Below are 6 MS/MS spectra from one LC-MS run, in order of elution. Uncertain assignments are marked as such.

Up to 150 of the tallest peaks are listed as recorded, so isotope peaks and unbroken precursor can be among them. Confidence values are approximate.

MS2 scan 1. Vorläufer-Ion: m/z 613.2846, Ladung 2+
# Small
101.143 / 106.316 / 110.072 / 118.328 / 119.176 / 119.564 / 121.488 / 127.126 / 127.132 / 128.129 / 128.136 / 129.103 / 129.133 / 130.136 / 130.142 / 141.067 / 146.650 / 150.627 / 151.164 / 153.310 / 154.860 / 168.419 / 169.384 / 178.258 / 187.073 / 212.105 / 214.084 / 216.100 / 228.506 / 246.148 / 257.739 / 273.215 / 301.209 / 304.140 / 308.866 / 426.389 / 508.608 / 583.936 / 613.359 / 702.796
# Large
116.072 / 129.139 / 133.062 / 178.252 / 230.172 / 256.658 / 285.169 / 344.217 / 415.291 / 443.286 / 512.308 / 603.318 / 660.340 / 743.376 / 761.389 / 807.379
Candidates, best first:
1. (tmt)-NVC(cam)GM(ox)TNAN	0.99
Theoretical neutral mass: 1224.5430 Da; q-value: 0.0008; From protein: CTP synthase (pyrG, Q24MK9); Location: 394-402; Species: Desulfitobacterium hafniense; Specificity: one end was not made by the enzyme; Residues whose order the peaks leave open: T6-A8
Assignments:
b4 660.340
b3 603.318
b1 344.217
b5-CH4SO 743.376
b2 443.286
whole tag 230.172
b5 807.379
reporter ion 129.139
a2 415.291
y1 133.062
reporter ion 128.129
reporter ion 129.133
y2-NH3 187.073
reporter ion 130.136
reporter ion 127.126
reporter ion 127.132
reporter ion 130.142
reporter ion 128.136

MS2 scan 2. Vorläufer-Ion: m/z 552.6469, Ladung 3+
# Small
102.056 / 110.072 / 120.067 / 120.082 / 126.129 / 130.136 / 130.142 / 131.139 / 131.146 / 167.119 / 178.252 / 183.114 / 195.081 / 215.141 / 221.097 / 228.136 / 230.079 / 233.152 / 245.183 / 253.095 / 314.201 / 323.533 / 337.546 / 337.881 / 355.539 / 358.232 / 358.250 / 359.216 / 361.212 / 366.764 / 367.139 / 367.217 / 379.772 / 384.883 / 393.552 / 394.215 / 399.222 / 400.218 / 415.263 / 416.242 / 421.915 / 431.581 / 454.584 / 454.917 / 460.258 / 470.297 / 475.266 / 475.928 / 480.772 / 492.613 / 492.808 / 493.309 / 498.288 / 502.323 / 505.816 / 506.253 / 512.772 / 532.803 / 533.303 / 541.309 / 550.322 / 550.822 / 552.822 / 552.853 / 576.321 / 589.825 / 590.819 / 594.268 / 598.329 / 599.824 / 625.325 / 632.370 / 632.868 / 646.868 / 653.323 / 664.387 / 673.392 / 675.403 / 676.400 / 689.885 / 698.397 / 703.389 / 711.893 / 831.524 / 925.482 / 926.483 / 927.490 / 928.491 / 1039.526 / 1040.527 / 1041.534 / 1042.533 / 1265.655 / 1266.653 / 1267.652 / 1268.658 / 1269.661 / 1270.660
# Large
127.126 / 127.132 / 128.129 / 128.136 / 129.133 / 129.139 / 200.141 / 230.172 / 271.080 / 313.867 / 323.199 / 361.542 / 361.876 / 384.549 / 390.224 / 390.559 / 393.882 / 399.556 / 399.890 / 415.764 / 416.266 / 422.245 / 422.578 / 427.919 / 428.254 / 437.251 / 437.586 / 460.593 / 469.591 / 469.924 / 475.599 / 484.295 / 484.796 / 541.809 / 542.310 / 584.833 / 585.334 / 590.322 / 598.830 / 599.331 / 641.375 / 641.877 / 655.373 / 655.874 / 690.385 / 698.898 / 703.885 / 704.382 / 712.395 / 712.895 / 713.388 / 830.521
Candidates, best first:
1. (tmt)-QK(tmt)DHDNLNIT	0.99
Theoretical neutral mass: 1654.9044 Da; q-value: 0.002; From protein: Peptidoglycan-binding LysM (Dhaf_2242, B8FSR2); Location: 158-167; Species: Desulfitobacterium hafniense; Specificity: one end was not made by the enzyme; Residues whose order the peaks leave open: none
Assignments:
b6++ 598.830
b6++ iso1 599.331
b3++ 415.764
b5++ 541.809
b5++ iso1 542.310
b8++ 712.395
b3++ iso1 416.266
b7++ iso1 655.874
b4++ 484.295
b7++ 655.373
reporter ion 129.139
reporter ion 127.132
reporter ion 128.129
b4++ iso1 484.796
b8-NH3++ iso1 704.382
reporter ion 128.136
whole tag 230.172
reporter ion 127.126
reporter ion 129.133
b3 830.521
b8-NH3++ 703.885
b6-NH3++ 590.322
reporter ion 131.146
b6-H2O++ 589.825
reporter ion 126.129
reporter ion 130.136
y1 120.067
immonium H 110.072
reporter ion 130.142
y2 233.152
b3 iso1 831.524
reporter ion 131.139
b2++ 358.250
b6-NH3++ iso1 590.819
b1 358.232
b5-H2O++ 532.803
b8-H2O++ 703.389
y2-H2O 215.141
internal HDN 367.139
b5-H2O++ iso1 533.303
y1-H2O 102.056

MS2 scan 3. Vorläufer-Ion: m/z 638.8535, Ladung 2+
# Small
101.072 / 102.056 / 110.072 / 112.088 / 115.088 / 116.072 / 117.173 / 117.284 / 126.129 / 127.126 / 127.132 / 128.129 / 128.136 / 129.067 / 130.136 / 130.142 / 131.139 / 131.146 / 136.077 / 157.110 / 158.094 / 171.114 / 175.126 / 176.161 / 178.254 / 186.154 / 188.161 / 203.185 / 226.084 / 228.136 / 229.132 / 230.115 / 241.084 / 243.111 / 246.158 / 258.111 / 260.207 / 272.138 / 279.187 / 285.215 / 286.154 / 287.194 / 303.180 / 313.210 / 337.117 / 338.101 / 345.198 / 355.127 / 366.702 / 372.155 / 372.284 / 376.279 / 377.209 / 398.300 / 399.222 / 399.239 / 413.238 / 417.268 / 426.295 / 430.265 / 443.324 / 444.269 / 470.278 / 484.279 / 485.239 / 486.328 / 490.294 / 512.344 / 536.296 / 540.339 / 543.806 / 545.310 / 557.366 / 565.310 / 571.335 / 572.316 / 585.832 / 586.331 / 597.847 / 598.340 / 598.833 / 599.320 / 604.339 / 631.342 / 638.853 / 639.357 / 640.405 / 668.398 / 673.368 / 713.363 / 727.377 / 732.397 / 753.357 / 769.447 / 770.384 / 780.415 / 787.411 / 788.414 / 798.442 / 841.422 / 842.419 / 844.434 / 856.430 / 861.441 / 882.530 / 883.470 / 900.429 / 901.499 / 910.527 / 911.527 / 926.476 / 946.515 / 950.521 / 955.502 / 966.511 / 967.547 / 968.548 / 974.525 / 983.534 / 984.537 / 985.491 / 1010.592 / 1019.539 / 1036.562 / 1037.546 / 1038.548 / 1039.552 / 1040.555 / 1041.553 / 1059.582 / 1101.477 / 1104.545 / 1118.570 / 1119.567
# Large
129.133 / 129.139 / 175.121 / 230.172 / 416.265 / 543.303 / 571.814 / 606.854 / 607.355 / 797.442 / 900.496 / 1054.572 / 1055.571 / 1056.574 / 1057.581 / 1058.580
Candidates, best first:
1. (tmt)-M(ox)LNQELGAR	0.99
Theoretical neutral mass: 1275.6808 Da; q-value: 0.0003; From protein: Ferritin (Dhaf_2260, B8FST0); Location: 153-161; Species: Desulfitobacterium hafniense; Specificity: one end was not made by the enzyme; Residues whose order the peaks leave open: none
Assignments:
precursor-CH4SO++ 606.854
precursor-CH4SO++ iso1 607.355
b5-CH4SO 797.442
whole tag 230.172
reporter ion 129.139
y1 175.121
reporter ion 129.133
y4 416.265
y8 900.496
reporter ion 128.136
reporter ion 131.139
reporter ion 128.129
reporter ion 127.126
reporter ion 130.136
reporter ion 127.132
reporter ion 130.142
b4-CH4SO 668.398
b7-CH4SO 967.547
reporter ion 131.146
precursor++ 638.853
reporter ion 126.129
b3-CH4SO 540.339
y1-NH3 158.094
y7 787.411
y3-NH3 286.154
b6-CH4SO 910.527
b2-CH4SO 426.295
y4-NH3 399.239
b1 377.209
y2-NH3 229.132
b5 861.441
y3 303.180
y6 673.368
y7-NH3 770.384
b3 604.339
y8 iso1 901.499
immonium E 102.056
y5 545.310
y8-NH3 883.470
b7-CH4SO iso1 968.548
immonium Q 101.072
b4 732.397
b2 490.294
b5-CH4SO iso1 798.442
immonium R-NH3 112.088
y2 246.158
y1-H2O 157.110
y4 iso1 417.268
y7 iso1 788.414
precursor++ iso1 639.357
b6 974.525
b6-CH4SO iso1 911.527

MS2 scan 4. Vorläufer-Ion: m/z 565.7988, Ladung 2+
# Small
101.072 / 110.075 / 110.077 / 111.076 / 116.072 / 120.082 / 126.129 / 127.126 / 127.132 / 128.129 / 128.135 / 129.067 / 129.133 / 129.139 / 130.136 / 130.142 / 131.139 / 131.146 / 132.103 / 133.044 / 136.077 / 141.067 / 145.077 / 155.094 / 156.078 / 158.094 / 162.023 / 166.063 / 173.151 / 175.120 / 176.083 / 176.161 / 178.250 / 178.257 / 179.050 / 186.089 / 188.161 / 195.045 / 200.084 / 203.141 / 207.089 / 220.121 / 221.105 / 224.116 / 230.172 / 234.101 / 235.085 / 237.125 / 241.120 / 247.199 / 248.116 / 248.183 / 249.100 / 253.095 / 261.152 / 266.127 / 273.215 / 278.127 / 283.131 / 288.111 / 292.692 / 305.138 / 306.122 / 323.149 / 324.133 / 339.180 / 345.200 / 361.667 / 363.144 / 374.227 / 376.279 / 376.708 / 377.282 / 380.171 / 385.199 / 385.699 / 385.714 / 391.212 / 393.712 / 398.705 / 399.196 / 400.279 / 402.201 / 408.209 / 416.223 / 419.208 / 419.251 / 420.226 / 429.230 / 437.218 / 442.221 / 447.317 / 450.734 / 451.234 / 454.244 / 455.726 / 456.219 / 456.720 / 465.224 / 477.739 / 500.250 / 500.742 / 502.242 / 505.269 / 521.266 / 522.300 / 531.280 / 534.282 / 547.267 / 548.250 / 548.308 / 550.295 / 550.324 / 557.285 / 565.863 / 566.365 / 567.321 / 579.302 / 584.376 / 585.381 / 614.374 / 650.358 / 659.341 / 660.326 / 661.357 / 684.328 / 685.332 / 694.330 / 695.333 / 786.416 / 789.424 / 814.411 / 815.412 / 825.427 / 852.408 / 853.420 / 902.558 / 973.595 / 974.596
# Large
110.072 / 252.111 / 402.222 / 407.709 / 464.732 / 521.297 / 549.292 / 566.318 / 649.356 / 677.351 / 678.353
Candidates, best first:
1. (tmt)-DGFQHNAL	0.99
Theoretical neutral mass: 1129.5719 Da; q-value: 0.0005; From protein: NAD-dependent epimerase/dehydratase (Dhaf_4463, B8FVR4); Location: 78-85; Species: Desulfitobacterium hafniense; Specificity: one end was not made by the enzyme; Residues whose order the peaks leave open: none
Assignments:
b4 677.351
immonium H 110.072
b3 549.292
a4 649.356
a3 521.297
b6++ 464.732
b5++ 407.709
b2 402.222
internal HN 252.111
b4 iso1 678.353
b1 345.200
reporter ion 127.132
whole tag 230.172
reporter ion 127.126
reporter ion 128.129
reporter ion 130.142
internal NA-CO 158.094
reporter ion 126.129
reporter ion 131.146
reporter ion 131.139
reporter ion 130.136
reporter ion 128.135
reporter ion 129.139
reporter ion 129.133
internal NA 186.089
immonium F 120.082
b7++ 500.250
b6-NH3++ 456.219
a5 786.416
y4-NH3 437.218
b5 814.411
a4 iso1 650.358
b3 iso1 550.295
b5-NH3++ 399.196
immonium Q 101.072
a2 374.227
a3 iso1 522.300
y2 203.141
y4 454.244
precursor-NH3++ 557.285
b5-H2O++ 398.705
b4-H2O 659.341
b5++ iso1 408.209
b4-NH3 660.326
internal HN-CO 224.116
y1 132.103
b6-H2O++ 455.726
immonium H iso1 111.076
b3-H2O 531.280
internal HNA 323.149
b5 iso1 815.412
internal QHN 380.171
b6-NH3++ iso1 456.720
internal QH 266.127

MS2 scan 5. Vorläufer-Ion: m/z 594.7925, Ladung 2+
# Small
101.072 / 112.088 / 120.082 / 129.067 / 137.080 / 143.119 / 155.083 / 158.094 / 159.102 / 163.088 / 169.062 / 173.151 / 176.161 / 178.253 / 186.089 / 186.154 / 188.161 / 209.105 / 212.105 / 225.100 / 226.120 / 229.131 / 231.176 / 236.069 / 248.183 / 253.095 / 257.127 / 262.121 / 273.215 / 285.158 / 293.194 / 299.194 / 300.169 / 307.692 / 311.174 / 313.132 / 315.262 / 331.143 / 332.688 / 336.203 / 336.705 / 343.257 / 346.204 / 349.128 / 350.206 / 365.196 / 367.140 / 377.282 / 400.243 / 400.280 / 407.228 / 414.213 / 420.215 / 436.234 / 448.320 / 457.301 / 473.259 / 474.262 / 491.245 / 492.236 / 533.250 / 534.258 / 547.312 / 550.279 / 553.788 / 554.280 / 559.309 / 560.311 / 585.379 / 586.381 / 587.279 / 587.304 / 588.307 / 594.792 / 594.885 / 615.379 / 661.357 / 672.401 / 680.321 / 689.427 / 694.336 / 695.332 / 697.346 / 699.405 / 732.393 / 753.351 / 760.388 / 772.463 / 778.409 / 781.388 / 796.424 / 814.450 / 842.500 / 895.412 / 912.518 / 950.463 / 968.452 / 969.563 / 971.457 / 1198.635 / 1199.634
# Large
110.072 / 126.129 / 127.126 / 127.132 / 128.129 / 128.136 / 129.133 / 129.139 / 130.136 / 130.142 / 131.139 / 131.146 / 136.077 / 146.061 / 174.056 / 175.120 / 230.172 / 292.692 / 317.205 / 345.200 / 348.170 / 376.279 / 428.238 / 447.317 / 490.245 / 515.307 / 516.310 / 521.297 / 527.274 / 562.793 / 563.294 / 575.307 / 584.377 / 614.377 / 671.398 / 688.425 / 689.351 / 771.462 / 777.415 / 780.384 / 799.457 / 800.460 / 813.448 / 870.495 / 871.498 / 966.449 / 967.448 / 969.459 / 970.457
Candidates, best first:
1. (tmt)-DM(ox)FNAW(kyn)R	0.40
2. something else	0.60
Assignments:
precursor-CH4SO++ 562.793
whole tag 230.172
reporter ion 129.139
reporter ion 131.139
reporter ion 129.133
reporter ion 128.136
reporter ion 128.129
reporter ion 130.136
reporter ion 127.132
reporter ion 130.142
y6-CH4SO 780.384
reporter ion 127.126
y1 175.120
reporter ion 131.146
b4-CH4SO 689.351
reporter ion 126.129
b1 345.200
a1 317.205
precursor-CH4SO++ iso1 563.294
y2-NH3 348.170
b3-CH4SO 575.307
b2-CH4SO 428.238
b5-CH4SO 760.388
immonium F 120.082
y5 697.346
y1-NH3 158.094
precursor++ 594.792
b6-CH4SO 950.463
y6-CH4SO iso1 781.388
y4-NH3 533.250
b2 492.236
y3 436.234
b4 753.351
y4 550.279
y2 365.196
y5-NH3 680.321
immonium R-NH3 112.088
y4-NH3 iso1 534.258
whole tag iso1 231.176
b1 iso1 346.204

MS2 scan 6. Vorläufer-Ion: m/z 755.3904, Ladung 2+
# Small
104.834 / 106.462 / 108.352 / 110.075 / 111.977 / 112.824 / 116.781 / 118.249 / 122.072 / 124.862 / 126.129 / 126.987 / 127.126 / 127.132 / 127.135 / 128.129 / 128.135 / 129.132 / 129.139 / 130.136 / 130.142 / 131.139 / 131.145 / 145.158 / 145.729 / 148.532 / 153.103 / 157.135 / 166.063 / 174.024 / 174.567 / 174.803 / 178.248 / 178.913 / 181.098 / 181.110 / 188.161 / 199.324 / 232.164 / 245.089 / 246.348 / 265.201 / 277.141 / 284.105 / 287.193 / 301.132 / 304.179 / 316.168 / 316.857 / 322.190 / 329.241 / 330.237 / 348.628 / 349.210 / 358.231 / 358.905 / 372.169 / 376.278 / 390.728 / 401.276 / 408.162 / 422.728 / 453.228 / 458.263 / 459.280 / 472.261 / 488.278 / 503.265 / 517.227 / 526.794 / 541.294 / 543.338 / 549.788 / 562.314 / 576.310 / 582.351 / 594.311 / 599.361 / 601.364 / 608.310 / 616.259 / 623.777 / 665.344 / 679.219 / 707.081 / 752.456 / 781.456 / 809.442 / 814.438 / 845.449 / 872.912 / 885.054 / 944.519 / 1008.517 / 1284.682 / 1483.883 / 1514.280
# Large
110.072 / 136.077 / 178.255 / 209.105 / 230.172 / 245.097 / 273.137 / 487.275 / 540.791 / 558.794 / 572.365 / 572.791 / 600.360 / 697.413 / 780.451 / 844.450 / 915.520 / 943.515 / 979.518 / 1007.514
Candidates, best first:
1. (tmt)-GAEIPM(ox)YHAIY	0.99
Theoretical neutral mass: 1508.7536 Da; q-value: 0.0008; From protein: Nitrogen regulatory protein P-II (Dhaf_1144, B8G0Y8); Location: 117-127; Species: Desulfitobacterium hafniense; Specificity: one end was not made by the enzyme; Residues whose order the peaks leave open: I10-Y11
Assignments:
b4 600.360
immonium H 110.072
b3 487.275
b6-CH4SO 780.451
b7-CH4SO 943.515
b6 844.450
b7 1007.514
immonium Y 136.077
a4 572.365
internal PM(ox) 245.097
internal YH-CO 273.137
b8++ 572.791
internal HA 209.105
b5 697.413
whole tag 230.172
a7 979.518
reporter ion 131.139
a3 459.280
reporter ion 127.132
reporter ion 129.139
reporter ion 130.142
internal YH 301.132
internal PM(ox)Y 408.162
b2 358.231
reporter ion 129.132
internal YHA 372.169
reporter ion 131.145
reporter ion 127.126
reporter ion 128.129
reporter ion 126.129
reporter ion 128.135
b7-CH4SO iso1 944.519
internal HA-CO 181.110
b9++ 608.310
b6-CH4SO iso1 781.456
reporter ion 130.136
b4 iso1 601.364
internal HAI 322.190
a2 330.237
b6 iso1 845.449
internal PM(ox)YHA 616.259
y4 503.265
b4-H2O 582.351
b1 287.193
b7 iso1 1008.517
b3 iso1 488.278
reporter ion 127.135

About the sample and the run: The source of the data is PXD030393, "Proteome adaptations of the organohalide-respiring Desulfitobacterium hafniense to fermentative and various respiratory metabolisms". The biological material was derived from Desulfitobacterium hafniense DCB-2. Conditions of this sample: strain: DCB-2; material: cells; extract: OFF-Gel peptide fraction; fraction: 04. Protease: trypsin. Peptides were fragmented with HCD and the spectra were recorded on Orbitrap Fusion Lumos.